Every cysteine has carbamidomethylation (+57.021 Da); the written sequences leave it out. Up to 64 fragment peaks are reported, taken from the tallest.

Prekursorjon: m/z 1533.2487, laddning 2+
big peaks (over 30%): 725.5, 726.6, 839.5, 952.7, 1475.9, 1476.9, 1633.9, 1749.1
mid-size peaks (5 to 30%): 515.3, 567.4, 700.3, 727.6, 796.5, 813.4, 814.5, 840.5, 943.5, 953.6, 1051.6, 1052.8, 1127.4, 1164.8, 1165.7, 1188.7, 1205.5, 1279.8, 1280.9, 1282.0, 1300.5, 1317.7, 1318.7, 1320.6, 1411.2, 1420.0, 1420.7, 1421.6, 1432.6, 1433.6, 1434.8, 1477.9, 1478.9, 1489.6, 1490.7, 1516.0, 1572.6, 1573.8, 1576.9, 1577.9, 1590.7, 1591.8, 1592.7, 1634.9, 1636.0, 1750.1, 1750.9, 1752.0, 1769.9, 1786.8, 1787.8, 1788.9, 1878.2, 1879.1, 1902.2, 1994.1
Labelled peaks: 515.3: y5, 567.4: b5, 725.5: y7, 726.6: y7 isotope, 796.5: b7-NH3, 813.4: b7, 814.5: b7 isotope, 839.5: y8, 840.5: y8 isotope, 952.7: y9, 953.6: y9 isotope, 1051.6: y10, 1052.8: y10 isotope, 1164.8: y11, 1165.7: y11 isotope, 1188.7: b10, 1279.8: y12, 1280.9: y12 isotope, 1300.5: b11-NH3, 1317.7: b11, 1318.7: b11 isotope, 1420.0: y26++, 1432.6: b12, 1433.6: b12 isotope, 1475.9: y14, 1476.9: y14 isotope, 1489.6: b13, 1572.6: b14-H2O, 1576.9: y15, 1577.9: y15 isotope, 1590.7: b14, 1591.8: b14 isotope, 1633.9: y16, 1634.9: y16 isotope, 1749.1: y17, 1750.1: y17 isotope, 1769.9: b16-NH3, 1786.8: b16, 1878.2: y18, 1879.1: y18 isotope
Ranking:
  INPIEDMPYDEN[+0.9840]GTPVDIVLNPLGVPSR (98%)
PTMs: deamidation on N12
Formula: C135H213N33O46S
Calculated monoisotopic mass: 3064.5063 Da
Mass error: -7.7 ppm
Cleavages seen: 15 of 27
Neutral mass: 3064.483 Da

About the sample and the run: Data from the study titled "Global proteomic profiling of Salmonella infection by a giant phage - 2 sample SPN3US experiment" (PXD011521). Digested with trypsin. MS instrument: LTQ Orbitrap Velos. Fragment tolerance: 0.5 m/z.